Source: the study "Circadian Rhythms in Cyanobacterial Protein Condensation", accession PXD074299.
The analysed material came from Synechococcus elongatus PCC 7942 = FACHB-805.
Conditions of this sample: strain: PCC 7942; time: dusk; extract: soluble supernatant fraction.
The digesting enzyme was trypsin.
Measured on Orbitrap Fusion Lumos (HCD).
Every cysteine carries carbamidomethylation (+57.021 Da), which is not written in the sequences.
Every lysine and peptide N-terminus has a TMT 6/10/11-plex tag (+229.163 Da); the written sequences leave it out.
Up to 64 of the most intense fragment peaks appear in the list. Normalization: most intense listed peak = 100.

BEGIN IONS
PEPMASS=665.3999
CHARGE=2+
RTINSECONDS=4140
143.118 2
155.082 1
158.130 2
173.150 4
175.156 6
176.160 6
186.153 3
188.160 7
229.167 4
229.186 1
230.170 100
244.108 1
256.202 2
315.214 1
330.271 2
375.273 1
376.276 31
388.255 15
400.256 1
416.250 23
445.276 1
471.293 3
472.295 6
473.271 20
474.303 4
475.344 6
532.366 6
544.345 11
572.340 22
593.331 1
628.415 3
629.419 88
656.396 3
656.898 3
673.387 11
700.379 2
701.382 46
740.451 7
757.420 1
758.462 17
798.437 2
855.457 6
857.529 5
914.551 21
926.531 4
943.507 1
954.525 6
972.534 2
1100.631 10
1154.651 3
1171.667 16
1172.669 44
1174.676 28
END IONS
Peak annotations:
376.276  y1
475.344  y2
532.366  y3
629.419  y4
315.214  y4++
758.462  y5
857.529  y6
914.551  y7
416.250  b1
473.271  b2
572.340  b3
701.382  b4
798.437  b5
855.457  b6
954.525  b7
740.451  y5-H2O
388.255  a1
445.276  a2
544.345  a3
673.387  a4
926.531  a7
656.396  precursor-H2O++
155.082  PG internal
230.170  intact tag
656.898  precursor-H2O++ iso1
Peptide call: WGVEPGVK
Estimated confidence: 99%
Competing matches: none
Intensity explained: 73%
Bonds covered: 7 of 7
Protein: Large ribosomal subunit protein uL4 (rplD, Q31L08)
Residues: 146-153
Protein's organism: Synechococcus elongatus
Neutral mass: 1328.785 Da
Order not fixed by the main ion series: none